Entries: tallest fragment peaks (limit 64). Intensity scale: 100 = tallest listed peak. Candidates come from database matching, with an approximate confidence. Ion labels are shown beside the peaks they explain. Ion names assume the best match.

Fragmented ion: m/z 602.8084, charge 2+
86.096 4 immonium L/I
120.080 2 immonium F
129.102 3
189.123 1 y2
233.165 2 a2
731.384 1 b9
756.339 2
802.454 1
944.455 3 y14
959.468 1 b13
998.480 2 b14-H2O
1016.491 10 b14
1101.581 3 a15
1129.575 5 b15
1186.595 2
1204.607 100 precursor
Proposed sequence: FLKGGGGGGGGGGGLG - probable
Elemental formula: C51H81N17O17 | Theoretical neutral mass: 1203.5996 Da | Cleavages seen: 5 of 15 | Protein: Calpain small subunit 1 (CAPNS1, P04632) | Position in protein: 7-22 | Measured neutral mass: 1203.602 Da

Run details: Taxon: Homo sapiens. The spectra come from peptides that were not subjected to protease digestion. Source instrument: Orbitrap Fusion.